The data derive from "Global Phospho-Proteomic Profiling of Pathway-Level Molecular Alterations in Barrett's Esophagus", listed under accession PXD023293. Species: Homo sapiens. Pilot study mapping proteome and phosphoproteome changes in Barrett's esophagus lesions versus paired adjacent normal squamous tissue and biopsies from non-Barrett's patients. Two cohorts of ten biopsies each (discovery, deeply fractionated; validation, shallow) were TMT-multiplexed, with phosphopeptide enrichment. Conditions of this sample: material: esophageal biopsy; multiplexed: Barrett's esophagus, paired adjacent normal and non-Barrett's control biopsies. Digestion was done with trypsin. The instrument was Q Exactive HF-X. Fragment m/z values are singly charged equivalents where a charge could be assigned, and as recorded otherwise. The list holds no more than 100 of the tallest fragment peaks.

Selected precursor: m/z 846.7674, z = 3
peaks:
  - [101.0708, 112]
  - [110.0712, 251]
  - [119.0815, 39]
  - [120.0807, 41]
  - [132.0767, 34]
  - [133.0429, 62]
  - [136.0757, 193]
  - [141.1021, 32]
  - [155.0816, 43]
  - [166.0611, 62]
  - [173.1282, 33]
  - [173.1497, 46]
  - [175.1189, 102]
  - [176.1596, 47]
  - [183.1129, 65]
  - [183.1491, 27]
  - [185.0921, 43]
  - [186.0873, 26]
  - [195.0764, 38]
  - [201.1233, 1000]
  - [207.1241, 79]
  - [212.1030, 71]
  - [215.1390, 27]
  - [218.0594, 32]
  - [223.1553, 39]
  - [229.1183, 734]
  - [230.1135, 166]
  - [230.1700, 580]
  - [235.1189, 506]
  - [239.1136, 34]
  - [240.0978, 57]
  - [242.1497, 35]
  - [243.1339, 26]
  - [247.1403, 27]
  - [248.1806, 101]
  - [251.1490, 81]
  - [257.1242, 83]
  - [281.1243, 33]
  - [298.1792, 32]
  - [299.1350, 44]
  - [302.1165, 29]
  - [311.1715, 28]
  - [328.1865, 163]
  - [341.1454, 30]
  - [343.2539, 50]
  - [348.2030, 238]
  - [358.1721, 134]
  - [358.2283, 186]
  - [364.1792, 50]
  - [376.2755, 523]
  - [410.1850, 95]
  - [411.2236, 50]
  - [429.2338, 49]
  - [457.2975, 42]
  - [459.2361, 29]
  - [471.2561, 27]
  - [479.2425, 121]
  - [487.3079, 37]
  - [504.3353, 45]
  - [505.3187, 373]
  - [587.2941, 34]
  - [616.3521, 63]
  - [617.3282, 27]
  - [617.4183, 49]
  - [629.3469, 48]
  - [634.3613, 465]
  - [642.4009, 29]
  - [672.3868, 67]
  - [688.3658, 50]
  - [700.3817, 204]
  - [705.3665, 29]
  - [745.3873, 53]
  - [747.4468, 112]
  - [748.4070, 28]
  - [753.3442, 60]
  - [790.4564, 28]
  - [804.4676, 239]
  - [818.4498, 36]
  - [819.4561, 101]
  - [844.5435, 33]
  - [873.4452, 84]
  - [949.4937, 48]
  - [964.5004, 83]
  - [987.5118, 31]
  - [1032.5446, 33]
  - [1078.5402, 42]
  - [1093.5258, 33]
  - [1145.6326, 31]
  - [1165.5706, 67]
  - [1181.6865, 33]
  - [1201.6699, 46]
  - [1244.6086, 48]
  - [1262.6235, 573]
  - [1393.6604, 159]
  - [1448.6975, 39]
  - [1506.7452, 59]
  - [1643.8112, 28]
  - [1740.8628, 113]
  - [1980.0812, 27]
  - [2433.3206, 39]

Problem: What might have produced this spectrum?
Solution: DLVTQQLPHLMPSNC[Carbamidomethyl]GLEEK[TMT6plex] (very high, 99%)

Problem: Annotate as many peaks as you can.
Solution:
201.12,a2+
229.12,b2+
230.17,intact tag
1262.62,y9+
376.28,y1+
235.12,internal PH
634.36,y3+
505.32,y2+
110.07,immonium H
804.47,y5+
348.20,internal LPH
230.11,internal TQ
328.19,b3+
1393.66,y10+
358.17,internal TQQ
479.24,internal PHLM
1740.86,y13+
747.45,y4+
101.07,immonium Q
964.50,y6+
257.12,internal QQ
251.15,internal HL
207.12,internal PH-CO
212.10,internal TQ-H2O
1165.57,y8+
616.35,y3-H2O+
133.04,immonium C(cam)
1506.75,y11+
411.22,b4-H2O+
429.23,b4+
1244.61,y9-H2O+
299.14,internal PSN
185.09,internal PS
1078.54,y7+
223.16,internal HL-CO
487.31,y2-H2O+
242.15,internal QL
1032.54,b9+
281.12,internal PSN-H2O
218.06,internal C[Carbamidomethyl]G
1145.63,b10+
1643.81,y12+
617.33,y3-NH3+
471.26,internal TQQL
215.14,internal LE-CO
243.13,internal LE